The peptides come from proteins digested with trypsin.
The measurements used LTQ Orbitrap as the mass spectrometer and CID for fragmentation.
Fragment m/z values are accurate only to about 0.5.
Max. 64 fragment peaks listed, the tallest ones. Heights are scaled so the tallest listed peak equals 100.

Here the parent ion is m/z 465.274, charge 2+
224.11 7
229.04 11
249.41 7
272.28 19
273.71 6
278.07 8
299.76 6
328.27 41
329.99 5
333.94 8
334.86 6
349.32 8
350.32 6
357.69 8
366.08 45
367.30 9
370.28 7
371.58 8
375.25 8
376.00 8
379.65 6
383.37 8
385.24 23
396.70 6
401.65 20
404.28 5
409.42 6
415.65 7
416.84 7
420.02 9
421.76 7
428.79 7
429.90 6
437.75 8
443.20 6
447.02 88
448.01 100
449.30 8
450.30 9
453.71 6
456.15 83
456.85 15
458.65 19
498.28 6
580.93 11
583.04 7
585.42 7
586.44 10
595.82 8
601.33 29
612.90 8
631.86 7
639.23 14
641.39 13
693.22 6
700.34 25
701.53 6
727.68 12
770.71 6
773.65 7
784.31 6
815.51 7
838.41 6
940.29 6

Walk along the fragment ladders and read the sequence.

At charge 2+, a precursor m/z of 465.274 gives a neutral mass of 928.533 Da.

The y ions, taken from the C-terminus, build up from water plus a proton (19.018):
y2 272.28: +253.26 = a gap, perhaps P + R
y3 385.24: +112.96 = L/I
y4 498.28: +113.04 = L/I
y5 585.42: +87.14 = S
y7 727.68: +142.26 = tentatively A + A
How far from the last y ion to MH+? 201.86 = a gap, perhaps A + M, or D + S, or T + T

Combined: [gap 201.86][gap 142.26]SLL[gap 253.26]. These steps give only the mass of each gap. Read L as L or I.

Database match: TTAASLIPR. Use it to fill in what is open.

201.86: TT, 202.095 by calculation
142.26: AA, 142.074 by calculation
253.26: PR, 253.154 by calculation
The whole peptide comes to 928.534 Da, against 928.533 measured.

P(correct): 0.99
Identified fragments: 456.15 is p-H2O++ | 385.24 is y3 | 272.28 is y2 | 727.68 is y7 | 585.42 is y5 | 498.28 is y4